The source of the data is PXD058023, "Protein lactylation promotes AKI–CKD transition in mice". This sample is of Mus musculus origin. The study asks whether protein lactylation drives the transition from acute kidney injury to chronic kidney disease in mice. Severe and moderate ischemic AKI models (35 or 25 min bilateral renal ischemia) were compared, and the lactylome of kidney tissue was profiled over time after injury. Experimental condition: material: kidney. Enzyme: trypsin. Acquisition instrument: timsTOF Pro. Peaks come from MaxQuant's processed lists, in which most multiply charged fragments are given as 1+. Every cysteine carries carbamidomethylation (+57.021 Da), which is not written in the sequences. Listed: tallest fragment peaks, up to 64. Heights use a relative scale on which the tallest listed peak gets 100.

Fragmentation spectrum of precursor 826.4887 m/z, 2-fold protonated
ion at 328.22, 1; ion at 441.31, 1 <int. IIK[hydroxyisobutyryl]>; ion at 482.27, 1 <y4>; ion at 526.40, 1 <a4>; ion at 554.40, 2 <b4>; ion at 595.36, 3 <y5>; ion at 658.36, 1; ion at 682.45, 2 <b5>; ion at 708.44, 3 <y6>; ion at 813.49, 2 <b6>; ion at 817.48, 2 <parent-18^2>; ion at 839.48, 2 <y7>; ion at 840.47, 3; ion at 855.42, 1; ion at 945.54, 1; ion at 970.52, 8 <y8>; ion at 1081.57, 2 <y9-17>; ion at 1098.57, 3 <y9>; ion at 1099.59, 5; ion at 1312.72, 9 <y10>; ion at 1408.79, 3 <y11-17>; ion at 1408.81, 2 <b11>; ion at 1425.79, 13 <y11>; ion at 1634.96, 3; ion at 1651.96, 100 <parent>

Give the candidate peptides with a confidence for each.
1. LIIK[hydroxyisobutyryl]QMMLIHTPK (fairly high, 90%)

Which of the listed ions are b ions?
b4, b5, b6 and b11.